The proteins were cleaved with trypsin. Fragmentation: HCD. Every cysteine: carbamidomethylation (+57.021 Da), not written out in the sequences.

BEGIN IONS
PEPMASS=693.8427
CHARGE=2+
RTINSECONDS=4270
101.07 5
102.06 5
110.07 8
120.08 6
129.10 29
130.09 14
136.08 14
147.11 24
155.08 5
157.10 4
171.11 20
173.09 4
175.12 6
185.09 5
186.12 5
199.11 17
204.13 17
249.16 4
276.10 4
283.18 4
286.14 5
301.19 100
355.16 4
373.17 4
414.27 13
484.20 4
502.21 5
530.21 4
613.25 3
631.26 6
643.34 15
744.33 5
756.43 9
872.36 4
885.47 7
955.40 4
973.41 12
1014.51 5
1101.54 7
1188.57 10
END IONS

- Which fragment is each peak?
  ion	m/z
y1	147.11
y2	204.13
y3	301.19
y4	414.27
y7	643.34
y8	756.43
y9	885.47
y10	1014.51
y11	1101.54
y12	1188.57
b2	199.11
b3	286.14
b4	373.17
b5	502.21
b6	631.26
b7	744.33
b10	973.41
y1-H2O	129.10
y1-NH3	130.09
y2-H2O	186.12
y3-H2O	283.18
b4-H2O	355.16
b5-H2O	484.20
b6-H2O	613.25
b10-H2O	955.40
a2	171.11
internal PG	155.08
internal PS-CO	157.10
internal PS	185.09
internal PSSEE	530.21
Imm-E	102.06

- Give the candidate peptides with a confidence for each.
    TPSSEELGGDIPGK: confident

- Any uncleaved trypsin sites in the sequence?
  There are none.

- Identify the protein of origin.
  1-phosphatidylinositol 4,5-bisphosphate phosphodiesterase beta-1 (PLCB1, Q9NQ66), residues 1197 to 1210.

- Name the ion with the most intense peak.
  The ion at m/z 301.19 is y3, corresponding to the last 3 residues (PGK), charge 1+.